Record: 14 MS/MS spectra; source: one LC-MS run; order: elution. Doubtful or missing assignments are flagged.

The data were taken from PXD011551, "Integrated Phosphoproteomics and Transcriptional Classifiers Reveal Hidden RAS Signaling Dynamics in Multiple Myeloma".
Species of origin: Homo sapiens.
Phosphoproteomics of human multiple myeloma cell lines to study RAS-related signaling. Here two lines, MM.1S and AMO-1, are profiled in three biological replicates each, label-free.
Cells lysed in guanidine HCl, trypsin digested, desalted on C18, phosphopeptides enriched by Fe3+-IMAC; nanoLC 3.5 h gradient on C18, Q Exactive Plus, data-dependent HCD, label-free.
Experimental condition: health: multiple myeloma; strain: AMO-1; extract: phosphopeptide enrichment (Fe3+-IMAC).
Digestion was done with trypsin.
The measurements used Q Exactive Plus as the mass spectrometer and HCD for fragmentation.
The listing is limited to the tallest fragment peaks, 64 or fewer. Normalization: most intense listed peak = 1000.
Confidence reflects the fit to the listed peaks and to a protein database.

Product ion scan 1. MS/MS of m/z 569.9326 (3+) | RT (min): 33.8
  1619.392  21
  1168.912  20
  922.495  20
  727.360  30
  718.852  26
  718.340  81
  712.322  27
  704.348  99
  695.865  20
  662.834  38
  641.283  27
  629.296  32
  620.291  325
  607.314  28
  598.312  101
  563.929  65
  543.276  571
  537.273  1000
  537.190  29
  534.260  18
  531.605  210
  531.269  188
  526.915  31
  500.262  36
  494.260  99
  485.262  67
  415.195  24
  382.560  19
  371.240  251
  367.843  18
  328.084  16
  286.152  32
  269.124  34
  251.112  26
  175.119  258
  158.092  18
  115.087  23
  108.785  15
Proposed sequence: EREPEAASSRGS[Phospho]PVR - leaning, 75%; EREPEAAS[Phospho]SRGSPVR - doubtful, 5%; EREPEAASS[Phospho]RGSPVR - doubtful, 5%
Peaks accounted for, taking the likeliest candidate:
- prec-H3PO4 3+, 537.273
- b12-H3PO4 2+, 620.291
- y1, 175.119
- y3, 371.240
- y12-H3PO4 2+, 598.312
- b14-H3PO4 2+, 718.340
- y10-H3PO4 2+, 485.262
- prec-H2O 3+, 563.929
- y13-H3PO4 2+, 662.834
- b2-NH3, 269.124
- b2, 286.152
- y14 3+, 526.915
- b5, 641.283
- b6, 712.322
- b3, 415.195
- y1-NH3, 158.092
- y10 2+, 534.260

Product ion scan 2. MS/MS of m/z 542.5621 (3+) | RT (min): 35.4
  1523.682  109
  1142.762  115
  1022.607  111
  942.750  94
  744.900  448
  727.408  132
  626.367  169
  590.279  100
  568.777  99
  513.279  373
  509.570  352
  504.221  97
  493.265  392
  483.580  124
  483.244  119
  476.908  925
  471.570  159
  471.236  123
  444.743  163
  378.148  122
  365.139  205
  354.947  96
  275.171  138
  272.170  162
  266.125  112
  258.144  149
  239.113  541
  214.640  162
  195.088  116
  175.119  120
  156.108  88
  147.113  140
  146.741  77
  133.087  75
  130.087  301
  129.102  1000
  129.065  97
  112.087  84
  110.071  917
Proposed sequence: THS[Phospho]AGTS[Phospho]PTITHQK - tentative, 50%; THSAGT[Phospho]S[Phospho]PTITHQK - doubtful, 30%; THS[Phospho]AGT[Phospho]SPTITHQK - doubtful, 10%
Peaks accounted for, taking the likeliest candidate:
- y1-H2O, 129.102
- Imm-H, 110.071
- b2, 239.113
- y4, 513.279
- y1-NH3, 130.087
- y5, 626.367
- y2-NH3, 258.144
- y1, 147.113
- y2, 275.171
- y6, 727.408

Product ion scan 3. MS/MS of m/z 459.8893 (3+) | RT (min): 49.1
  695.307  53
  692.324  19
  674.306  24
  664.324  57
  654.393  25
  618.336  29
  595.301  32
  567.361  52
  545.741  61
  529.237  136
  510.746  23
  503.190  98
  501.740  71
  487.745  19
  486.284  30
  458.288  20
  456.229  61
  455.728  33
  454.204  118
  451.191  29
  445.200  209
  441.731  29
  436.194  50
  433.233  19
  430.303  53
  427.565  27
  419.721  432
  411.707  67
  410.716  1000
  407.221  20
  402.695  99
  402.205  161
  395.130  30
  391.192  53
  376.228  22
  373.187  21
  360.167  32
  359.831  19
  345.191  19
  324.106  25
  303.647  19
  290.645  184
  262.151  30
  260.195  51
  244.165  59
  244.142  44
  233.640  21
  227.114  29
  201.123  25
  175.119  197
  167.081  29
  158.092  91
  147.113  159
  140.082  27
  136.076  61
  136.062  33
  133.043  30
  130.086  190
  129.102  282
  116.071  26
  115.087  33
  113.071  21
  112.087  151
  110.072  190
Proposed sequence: SRESS[Phospho]PSHGLLK - leaning, 75%; SRES[Phospho]SPSHGLLK - doubtful, 25%
Peaks accounted for, taking the likeliest candidate:
- y1-H2O, 129.102
- y1-NH3, 130.086
- Imm-H, 110.072
- y1, 147.113
- Imm-R-NH3, 112.087
- b5-H3PO4, 529.237
- b9-H3PO4 2+, 454.204
- b9 2+, 503.190
- y4, 430.303
- y5, 567.361
- y2, 260.195
- b2, 244.142
- b2-NH3, 227.114
- y6, 654.393
- b10-H3PO4 2+, 510.746
- y7 2+, 376.228
- b3, 373.187
- a3, 345.191

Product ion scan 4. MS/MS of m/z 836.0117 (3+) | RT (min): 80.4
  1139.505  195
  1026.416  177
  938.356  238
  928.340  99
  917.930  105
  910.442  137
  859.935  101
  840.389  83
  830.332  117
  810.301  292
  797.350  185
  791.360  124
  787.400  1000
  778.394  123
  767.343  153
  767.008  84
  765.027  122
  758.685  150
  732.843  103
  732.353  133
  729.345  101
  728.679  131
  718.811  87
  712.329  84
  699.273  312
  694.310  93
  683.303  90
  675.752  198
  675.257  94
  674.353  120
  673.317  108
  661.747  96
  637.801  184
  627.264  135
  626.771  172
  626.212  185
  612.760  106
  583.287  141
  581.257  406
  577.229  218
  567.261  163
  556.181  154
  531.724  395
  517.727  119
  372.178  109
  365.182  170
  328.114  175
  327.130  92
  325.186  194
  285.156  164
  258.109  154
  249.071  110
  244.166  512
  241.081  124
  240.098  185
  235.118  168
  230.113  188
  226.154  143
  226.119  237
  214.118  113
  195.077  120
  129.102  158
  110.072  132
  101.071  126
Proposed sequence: QESC[Carbamidomethyl]S[Phospho]PHHPQVLAQQGSGSS[Phospho]PK - leaning, 65%; QESC[Carbamidomethyl]S[Phospho]PHHPQVLAQQGS[Phospho]GSSPK - doubtful, 10%; QESC[Carbamidomethyl]S[Phospho]PHHPQVLAQQGSGS[Phospho]SPK - doubtful, 10%
Peaks accounted for, taking the likeliest candidate:
- y2, 244.166
- y7, 699.273
- y8-NH3, 810.301
- y9-NH3, 938.356
- b11-NH3 2+, 675.752
- y11, 1139.505
- int. PQV, 325.186
- a2, 230.113
- b10-NH3 2+, 626.212
- b2-H2O, 240.098
- y10, 1026.416
- b3-NH3, 328.114
- y8-H3PO4 2+, 365.182
- y1-H2O, 129.102
- b2, 258.109
- y2-H2O, 226.154
- y14 2+, 732.353
- Imm-H, 110.072
- a1, 101.071
- b14-H3PO4 2+, 791.360
- b2-NH3, 241.081
- prec-NH3 3+, 830.332
- int. PHH, 372.178
- y17 2+, 917.930
- y8-H3PO4, 729.345
- b11-H2O 2+, 675.257
- b3-H2O, 327.130

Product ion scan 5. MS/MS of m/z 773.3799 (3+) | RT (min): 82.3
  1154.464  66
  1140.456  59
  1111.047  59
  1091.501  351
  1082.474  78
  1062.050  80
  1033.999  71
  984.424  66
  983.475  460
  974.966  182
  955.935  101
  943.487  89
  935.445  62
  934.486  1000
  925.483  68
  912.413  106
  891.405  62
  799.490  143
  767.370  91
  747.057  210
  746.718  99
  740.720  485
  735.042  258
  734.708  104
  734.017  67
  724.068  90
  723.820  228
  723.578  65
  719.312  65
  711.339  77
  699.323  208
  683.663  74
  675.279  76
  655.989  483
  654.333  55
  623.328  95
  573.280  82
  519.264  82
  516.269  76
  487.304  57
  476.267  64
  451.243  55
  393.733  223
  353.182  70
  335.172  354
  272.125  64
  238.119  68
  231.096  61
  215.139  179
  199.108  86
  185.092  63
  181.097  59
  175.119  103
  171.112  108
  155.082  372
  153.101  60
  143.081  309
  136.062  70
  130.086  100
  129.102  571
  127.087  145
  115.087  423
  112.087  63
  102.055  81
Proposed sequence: PGPTPSGTNVGSSGRS[Phospho]PSKAVAAR - tentative, 45%; PGPTPS[Phospho]GTNVGSSGRSPSKAVAAR - doubtful, 20%; PGPTPSGT[Phospho]NVGSSGRSPSKAVAAR - doubtful, 10%; PGPTPSGTNVGSS[Phospho]GRSPSKAVAAR - doubtful, 5%
Peaks accounted for, taking the likeliest candidate:
- y20-H3PO4 2+, 934.486
- prec-H3PO4 3+, 740.720
- y20 2+, 983.475
- b2, 155.082
- b4-H2O, 335.172
- y20-NH3 2+, 974.966
- a2, 127.087
- y8, 799.490
- y1, 175.119
- prec-H2O 3+, 767.370
- b6-H2O, 519.264
- y23-H3PO4 2+, 1062.050
- b16-H3PO4 2+, 711.339
- y21 2+, 1033.999
- b4, 353.182
- Imm-R-NH3, 112.087
- b10-NH3, 891.405
- y23 2+, 1111.047
- y5, 487.304

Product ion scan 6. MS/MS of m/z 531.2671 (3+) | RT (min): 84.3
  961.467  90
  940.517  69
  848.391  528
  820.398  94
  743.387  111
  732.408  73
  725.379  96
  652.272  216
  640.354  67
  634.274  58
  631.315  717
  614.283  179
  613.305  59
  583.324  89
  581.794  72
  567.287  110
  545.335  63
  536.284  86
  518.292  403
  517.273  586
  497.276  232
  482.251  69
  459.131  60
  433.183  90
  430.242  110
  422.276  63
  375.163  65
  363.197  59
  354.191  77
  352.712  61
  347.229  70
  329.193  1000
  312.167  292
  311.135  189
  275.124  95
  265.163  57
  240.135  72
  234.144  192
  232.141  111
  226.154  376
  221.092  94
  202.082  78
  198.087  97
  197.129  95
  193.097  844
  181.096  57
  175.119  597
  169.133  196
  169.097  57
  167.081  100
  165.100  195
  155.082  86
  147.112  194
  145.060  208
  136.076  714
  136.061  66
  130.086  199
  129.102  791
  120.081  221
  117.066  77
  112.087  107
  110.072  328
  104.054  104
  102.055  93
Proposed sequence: SGTT[Phospho]PKPVINSTPGR - leaning, 75%; SGT[Phospho]TPKPVINSTPGR - doubtful, 20%
Peaks accounted for, taking the likeliest candidate:
- y3, 329.193
- y6, 631.315
- y1, 175.119
- y5, 517.273
- b8, 848.391
- int. PK, 226.154
- y3-NH3, 312.167
- b6, 652.272
- b2, 145.060
- int. PV-CO, 169.133
- y3 2+, 165.100
- y6-NH3, 614.283
- y2, 232.141
- y4, 430.242
- Imm-R-NH3, 112.087
- int. PV, 197.129
- a8, 820.398
- b9, 961.467
- int. PG, 155.082
- int. NS, 202.082
- a2, 117.066
- y9, 940.517
- b7 2+, 375.163
- int. PKPV, 422.276
- y6-H2O, 613.305

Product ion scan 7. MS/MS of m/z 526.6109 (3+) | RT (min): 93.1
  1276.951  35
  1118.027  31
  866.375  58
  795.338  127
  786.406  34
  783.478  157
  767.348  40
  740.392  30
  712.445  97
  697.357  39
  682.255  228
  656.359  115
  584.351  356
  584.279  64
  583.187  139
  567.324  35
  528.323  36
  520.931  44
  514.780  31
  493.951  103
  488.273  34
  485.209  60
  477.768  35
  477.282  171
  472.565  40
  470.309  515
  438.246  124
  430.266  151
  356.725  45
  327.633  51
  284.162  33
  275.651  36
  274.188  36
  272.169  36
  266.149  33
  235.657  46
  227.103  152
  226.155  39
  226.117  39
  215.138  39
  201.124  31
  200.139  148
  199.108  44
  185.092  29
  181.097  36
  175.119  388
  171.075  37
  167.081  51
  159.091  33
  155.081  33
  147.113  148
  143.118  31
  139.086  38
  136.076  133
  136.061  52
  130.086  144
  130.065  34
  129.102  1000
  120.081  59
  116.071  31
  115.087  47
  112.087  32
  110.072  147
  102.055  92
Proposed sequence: S[Phospho]RSGDVLAKNPVVR - tentative, 60%; SRS[Phospho]GDVLAKNPVVR - tentative, 40%
Peaks accounted for, taking the likeliest candidate:
- y4, 470.309
- y1, 175.119
- y5, 584.351
- b6, 682.255
- y7, 783.478
- int. AK, 200.139
- b5, 583.187
- b7, 795.338
- prec-H3PO4 3+, 493.951
- y6, 712.445
- b6-H3PO4, 584.279
- b5-H3PO4, 485.209
- b8, 866.375
- y4 2+, 235.657
- y6 2+, 356.725
- prec-NH3 3+, 520.931
- a7, 767.348
- b7-H3PO4, 697.357
- y2, 274.188
- y5-NH3, 567.324
- y5-NH3 2+, 284.162
- Imm-R-NH3, 112.087

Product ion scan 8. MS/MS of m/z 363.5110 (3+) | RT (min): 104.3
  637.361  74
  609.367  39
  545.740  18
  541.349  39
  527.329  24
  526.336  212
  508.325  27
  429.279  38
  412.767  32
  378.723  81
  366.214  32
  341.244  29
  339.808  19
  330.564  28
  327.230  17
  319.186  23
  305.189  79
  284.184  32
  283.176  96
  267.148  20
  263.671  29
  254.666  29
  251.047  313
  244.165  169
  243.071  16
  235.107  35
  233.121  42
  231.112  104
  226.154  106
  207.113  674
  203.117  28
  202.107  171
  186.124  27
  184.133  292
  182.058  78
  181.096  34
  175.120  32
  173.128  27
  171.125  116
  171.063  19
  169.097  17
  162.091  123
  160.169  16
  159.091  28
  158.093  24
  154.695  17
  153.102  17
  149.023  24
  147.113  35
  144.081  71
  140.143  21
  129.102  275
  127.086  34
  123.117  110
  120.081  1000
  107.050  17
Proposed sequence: SFFT[Phospho]PGKPK - confident, 99%
Molecular formula: C49H74N11O15P | Precursor error: +0.8 ppm | Share of listed intensity explained: 56% | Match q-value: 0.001
Peaks accounted for:
- Imm-F, 120.081
- a2, 207.113
- y1-H2O, 129.102
- y5, 526.336
- y2, 244.165
- y2-H2O, 226.154
- int. PGK, 283.176
- y7-H3PO4 2+, 378.723
- y6-H3PO4 2+, 305.189
- y6-H3PO4, 609.367
- y4, 429.279
- y1, 147.113
- b2, 235.107
- y5 2+, 263.671
- int. GK, 186.124

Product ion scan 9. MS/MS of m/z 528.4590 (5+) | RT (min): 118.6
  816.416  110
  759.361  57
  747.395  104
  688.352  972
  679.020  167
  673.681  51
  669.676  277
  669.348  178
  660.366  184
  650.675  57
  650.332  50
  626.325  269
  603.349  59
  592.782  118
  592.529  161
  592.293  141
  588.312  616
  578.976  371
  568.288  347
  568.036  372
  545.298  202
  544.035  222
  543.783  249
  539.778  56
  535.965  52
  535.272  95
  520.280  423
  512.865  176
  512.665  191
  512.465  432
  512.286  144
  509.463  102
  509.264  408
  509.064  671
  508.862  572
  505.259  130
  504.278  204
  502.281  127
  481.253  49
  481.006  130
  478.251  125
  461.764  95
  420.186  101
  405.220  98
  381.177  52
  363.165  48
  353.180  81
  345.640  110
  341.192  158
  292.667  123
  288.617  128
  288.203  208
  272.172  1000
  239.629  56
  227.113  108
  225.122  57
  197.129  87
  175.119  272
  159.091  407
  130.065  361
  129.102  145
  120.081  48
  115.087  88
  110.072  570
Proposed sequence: SRPSRGPALTPIRDEEWGGHS[Phospho]PR - confident, 99%
Molecular formula: C109H173N38O37P | Precursor error: +0.9 ppm | Share of listed intensity explained: 55% | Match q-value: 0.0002
Peaks accounted for:
- y2, 272.172
- b19 3+, 688.352
- prec-H3PO4 5+ M+1, 509.064
- b16 3+, 588.312
- prec-H3PO4 5+, 508.862
- Imm-H, 110.072
- prec-H3PO4 5+ M+2, 509.264
- Imm-W, 159.091
- y1, 175.119
- b15 3+, 545.298
- b18 3+, 669.348
- b3, 341.192
- b10 2+, 512.286
- y6-H3PO4, 592.293
- y4 2+, 288.617
- b14 3+, 502.281
- y4-H3PO4, 478.251
- b5 2+, 292.667
- y6 2+, 345.640
- b2-NH3, 227.113
- prec-H3PO4 5+ M+3, 509.463
- b8 2+, 405.220
- b9 2+, 461.764
- y5-H3PO4, 535.272
- y13-H3PO4 2+, 759.361
- y4-H3PO4 2+, 239.629
- b17 3+, 650.332

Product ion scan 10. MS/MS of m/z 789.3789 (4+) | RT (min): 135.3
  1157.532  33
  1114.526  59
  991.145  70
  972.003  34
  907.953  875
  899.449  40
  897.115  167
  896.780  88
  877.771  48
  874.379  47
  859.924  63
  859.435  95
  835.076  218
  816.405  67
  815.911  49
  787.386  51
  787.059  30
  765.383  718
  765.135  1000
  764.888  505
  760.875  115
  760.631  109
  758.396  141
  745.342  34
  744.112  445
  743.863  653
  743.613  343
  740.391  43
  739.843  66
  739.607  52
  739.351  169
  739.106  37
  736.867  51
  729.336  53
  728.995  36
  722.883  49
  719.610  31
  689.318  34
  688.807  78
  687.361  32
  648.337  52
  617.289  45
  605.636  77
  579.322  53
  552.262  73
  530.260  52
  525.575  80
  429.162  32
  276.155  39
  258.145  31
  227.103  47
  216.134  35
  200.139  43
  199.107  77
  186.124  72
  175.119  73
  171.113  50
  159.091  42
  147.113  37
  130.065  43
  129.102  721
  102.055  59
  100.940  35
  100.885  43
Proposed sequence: LS[Phospho]WGKGSSGGSGAKPSDAASEAARPATSTLNR - tentative, 40%; LSWGKGS[Phospho]SGGSGAKPSDAASEAARPATSTLNR - doubtful, 25%; LSWGKGSS[Phospho]GGSGAKPSDAASEAARPATSTLNR - doubtful, 15%; LSWGKGSSGGS[Phospho]GAKPSDAASEAARPATSTLNR - doubtful, 10%
Peaks accounted for, taking the likeliest candidate:
- prec-H3PO4 4+ M+1, 765.135
- y18 2+, 907.953
- prec-H3PO4 4+ M+2, 765.383
- prec-H3PO4 4+, 764.888
- y27 3+, 835.076
- y29 3+ M+1, 897.115
- y15 2+, 758.396
- y17 2+, 859.435
- y29 3+, 896.780
- y18 3+, 605.636
- y1, 175.119
- Imm-E, 102.055
- b13-H3PO4, 1114.526
- y11 2+, 579.322
- y19 3+, 648.337
- y25 3+ M+1, 787.386
- y16 2+, 815.911
- y14 2+, 722.883
- y28 3+, 877.771
- Imm-W, 159.091
- y19 2+, 972.003
- y13 2+, 687.361
- y25 3+, 787.059

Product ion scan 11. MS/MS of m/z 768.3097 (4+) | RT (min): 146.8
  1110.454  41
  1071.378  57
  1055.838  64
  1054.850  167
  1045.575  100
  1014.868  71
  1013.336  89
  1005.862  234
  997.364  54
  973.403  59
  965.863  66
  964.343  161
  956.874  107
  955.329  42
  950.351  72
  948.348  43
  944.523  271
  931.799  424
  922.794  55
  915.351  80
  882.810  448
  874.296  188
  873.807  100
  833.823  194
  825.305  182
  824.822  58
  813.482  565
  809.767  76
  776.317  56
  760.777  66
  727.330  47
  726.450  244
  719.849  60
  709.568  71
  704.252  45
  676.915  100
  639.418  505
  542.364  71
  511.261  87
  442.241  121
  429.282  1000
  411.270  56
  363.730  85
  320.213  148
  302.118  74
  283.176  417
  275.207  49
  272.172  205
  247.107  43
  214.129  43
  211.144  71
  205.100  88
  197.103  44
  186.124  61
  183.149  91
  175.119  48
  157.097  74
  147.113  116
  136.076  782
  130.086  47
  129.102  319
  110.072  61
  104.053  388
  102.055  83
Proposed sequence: GRLDS[Phospho]SEMDHS[Phospho]ENEDYTMSSPLPGKK - leaning, 75%; GRLDSS[Phospho]EMDHS[Phospho]ENEDYTMSSPLPGKK - doubtful, 25%
Peaks accounted for, taking the likeliest candidate:
- y4, 429.282
- Imm-Y, 136.076
- y8, 813.482
- y6, 639.418
- b15-H3PO4 2+, 882.810
- b15 2+, 931.799
- int. PGK, 283.176
- Imm-M, 104.053
- y1-H2O, 129.102
- y9, 944.523
- y7, 726.450
- b14 2+, 874.296
- b7, 825.305
- b17-H2O 2+, 1054.850
- b16-H3PO4 2+, 964.343
- y6 2+, 320.213
- b4, 442.241
- y1, 147.113
- y10, 1045.575
- int. PL-CO, 183.149
- b16 2+, 1013.336
- b5-H3PO4, 511.261
- y7 2+, 363.730
- Imm-E, 102.055
- y23 3+, 915.351
- b13 2+, 809.767
- y5, 542.364
- b17-H3PO4 2+, 1014.868
- int. PL, 211.144
- b17 3+, 709.568
- b13-H3PO4 2+, 760.777
- Imm-H, 110.072
- int. GK, 186.124
- b9-H3PO4, 973.403
- b9, 1071.378
- y4-H2O, 411.270
- b15-H2O 2+, 922.794
- y2, 275.207
- b7-H3PO4, 727.330
- y1-NH3, 130.086
- b2-NH3, 197.103
- b2, 214.129
- b10-H3PO4, 1110.454

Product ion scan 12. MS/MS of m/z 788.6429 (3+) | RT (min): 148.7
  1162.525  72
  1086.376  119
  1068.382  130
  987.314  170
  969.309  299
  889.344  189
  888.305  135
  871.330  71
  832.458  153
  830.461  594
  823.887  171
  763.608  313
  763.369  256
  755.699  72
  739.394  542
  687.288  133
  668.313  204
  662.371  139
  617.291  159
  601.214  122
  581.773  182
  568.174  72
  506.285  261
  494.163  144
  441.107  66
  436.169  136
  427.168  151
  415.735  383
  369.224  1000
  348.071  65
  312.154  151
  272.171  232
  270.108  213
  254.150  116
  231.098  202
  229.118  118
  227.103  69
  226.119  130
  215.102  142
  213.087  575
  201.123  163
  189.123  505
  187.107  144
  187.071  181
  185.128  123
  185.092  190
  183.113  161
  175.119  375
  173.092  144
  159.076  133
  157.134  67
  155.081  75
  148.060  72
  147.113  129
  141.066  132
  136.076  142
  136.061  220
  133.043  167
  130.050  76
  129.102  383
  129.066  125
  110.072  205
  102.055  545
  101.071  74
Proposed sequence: EC[Carbamidomethyl]RTS[Phospho]ASDVDADNNC[Carbamidomethyl]LGTEVA - tentative, 50%; EC[Carbamidomethyl]RT[Phospho]SASDVDADNNC[Carbamidomethyl]LGTEVA - doubtful, 25%; EC[Carbamidomethyl]RTSAS[Phospho]DVDADNNC[Carbamidomethyl]LGTEVA - doubtful, 15%
Peaks accounted for, taking the likeliest candidate:
- a1, 102.055
- y2, 189.123
- b8-H2O, 969.309
- b8-H3PO4, 889.344
- b8, 987.314
- Imm-C(cam), 133.043
- b8 2+, 494.163
- b15 2+, 888.305
- b6-H3PO4, 687.288
- b9-H2O, 1068.382
- b10 2+, 601.214
- b9, 1086.376

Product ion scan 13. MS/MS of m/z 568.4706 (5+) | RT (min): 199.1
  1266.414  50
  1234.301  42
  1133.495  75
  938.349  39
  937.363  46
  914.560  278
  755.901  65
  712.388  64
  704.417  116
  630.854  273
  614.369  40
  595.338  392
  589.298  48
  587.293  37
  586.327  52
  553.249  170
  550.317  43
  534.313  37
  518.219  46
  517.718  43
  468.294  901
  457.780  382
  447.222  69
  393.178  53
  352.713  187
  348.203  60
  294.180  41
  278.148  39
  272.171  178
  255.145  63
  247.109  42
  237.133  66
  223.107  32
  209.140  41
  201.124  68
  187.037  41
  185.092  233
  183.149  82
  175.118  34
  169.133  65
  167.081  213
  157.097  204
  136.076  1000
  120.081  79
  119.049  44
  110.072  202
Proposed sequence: ISYT[Phospho]PPES[Phospho]PVPSYASSTPLHVPVPR - fairly confident, 95%
Molecular formula: C123H190N30O43P2 | Precursor error: +3.1 ppm | Share of listed intensity explained: 83%
Peaks accounted for:
- Imm-Y, 136.076
- y4, 468.294
- y11 2+, 595.338
- y8 2+, 457.780
- y8, 914.560
- y12 2+, 630.854
- int. PS, 185.092
- int. PS-H2O, 167.081
- int. PS-CO, 157.097
- Imm-H, 110.072
- y6 2+, 352.713
- y2, 272.171
- y6, 704.417
- b10-H3PO4, 1133.495
- b4-H3PO4, 447.222
- b2, 201.124
- int. HV, 237.133
- y14 2+, 755.901
- y13 2+, 712.388
- y2-NH3, 255.145
- int. PLH, 348.203
- y11-H2O 2+, 586.327
- b8-H3PO4, 937.363
- int. PVP, 294.180
- int. HV-CO, 209.140
- y1, 175.118

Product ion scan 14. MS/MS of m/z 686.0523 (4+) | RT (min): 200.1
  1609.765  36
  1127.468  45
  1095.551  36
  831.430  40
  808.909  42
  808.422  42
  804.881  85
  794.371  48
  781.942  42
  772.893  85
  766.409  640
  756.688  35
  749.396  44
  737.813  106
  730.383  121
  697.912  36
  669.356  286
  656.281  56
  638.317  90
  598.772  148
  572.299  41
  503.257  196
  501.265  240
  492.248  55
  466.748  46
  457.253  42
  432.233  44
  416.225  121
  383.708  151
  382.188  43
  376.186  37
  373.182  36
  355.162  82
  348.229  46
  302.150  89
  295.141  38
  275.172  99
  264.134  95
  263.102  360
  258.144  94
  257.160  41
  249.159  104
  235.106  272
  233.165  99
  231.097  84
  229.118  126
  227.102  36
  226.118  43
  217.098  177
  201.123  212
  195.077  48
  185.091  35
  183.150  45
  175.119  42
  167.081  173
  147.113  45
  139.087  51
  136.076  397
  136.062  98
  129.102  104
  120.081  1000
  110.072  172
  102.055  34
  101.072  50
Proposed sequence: FDIYDPFHPTDEAYS[Phospho]PPPAPEQK - confident, 98%
Molecular formula: C124H170N27O42P | Precursor error: +2.4 ppm | Share of listed intensity explained: 64%
Peaks accounted for:
- Imm-F, 120.081
- y7, 766.409
- Imm-Y, 136.076
- b2, 263.102
- y6, 669.356
- a2, 235.106
- y4, 501.265
- int. DI-CO, 201.123
- Imm-H, 110.072
- y7 2+, 383.708
- int. DI, 229.118
- y1-H2O, 129.102
- y2, 275.172
- y2-NH3, 258.144
- y15-H3PO4 2+, 804.881
- int. PEQ, 355.162
- int. PPAPE, 492.248
- Imm-Q, 101.072
- y9-H3PO4 2+, 466.748
- y1, 147.113
- y8 2+, 432.233
- int. PFH, 382.188
- y5, 572.299
- y2-H2O, 257.160
- b3, 376.186
- y10-H3PO4, 1095.551
- int. PE, 227.102
- Imm-E, 102.055